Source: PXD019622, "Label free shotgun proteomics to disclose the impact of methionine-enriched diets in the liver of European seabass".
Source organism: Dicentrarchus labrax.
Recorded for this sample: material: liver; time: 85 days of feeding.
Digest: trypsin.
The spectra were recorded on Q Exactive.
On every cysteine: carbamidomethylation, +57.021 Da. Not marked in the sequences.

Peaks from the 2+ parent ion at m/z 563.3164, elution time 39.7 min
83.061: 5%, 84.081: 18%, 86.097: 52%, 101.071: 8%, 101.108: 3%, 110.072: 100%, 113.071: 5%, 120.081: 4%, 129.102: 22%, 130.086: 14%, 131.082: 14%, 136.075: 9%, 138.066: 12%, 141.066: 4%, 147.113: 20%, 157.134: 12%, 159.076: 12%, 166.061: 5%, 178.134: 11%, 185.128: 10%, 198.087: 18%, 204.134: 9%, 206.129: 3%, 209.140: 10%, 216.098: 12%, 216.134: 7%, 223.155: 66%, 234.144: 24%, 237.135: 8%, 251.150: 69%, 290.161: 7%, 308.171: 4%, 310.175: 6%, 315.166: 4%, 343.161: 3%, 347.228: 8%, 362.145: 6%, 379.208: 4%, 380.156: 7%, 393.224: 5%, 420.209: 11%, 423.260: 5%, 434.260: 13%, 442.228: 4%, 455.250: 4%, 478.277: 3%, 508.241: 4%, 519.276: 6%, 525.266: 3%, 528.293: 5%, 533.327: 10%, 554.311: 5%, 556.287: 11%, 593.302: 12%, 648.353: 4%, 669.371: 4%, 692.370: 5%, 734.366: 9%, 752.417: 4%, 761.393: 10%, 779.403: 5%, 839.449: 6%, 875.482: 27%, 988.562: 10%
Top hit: HLGAVDVSLSK
Posterior probability: 99%
PTMs: none; Calculated monoisotopic mass: 1124.6190 Da; Mass error: -0.6 ppm
Ions assigned: immonium K-NH3 = 84.081; immonium L/I = 86.097; immonium K = 101.108; immonium H = 110.072; y1-H2O+ = 129.102; y1-NH3+ = 130.086; y1+ = 147.113; y2-H2O+ = 216.134; a2+ = 223.155; y2+ = 234.144; b2+ = 251.150; b3-H2O+ = 290.161; b3+ = 308.171; internal GAVD = 343.161; y3+ = 347.228; b4+ = 379.208; y4+ = 434.260; b5+ = 478.277; y5+ = 533.327; precursor-H2O++ = 554.311; b6+ = 593.302; y6+ = 648.353; b7+ = 692.370; b8-H2O+ = 761.393; b8+ = 779.403; y9+ = 875.482; y10+ = 988.562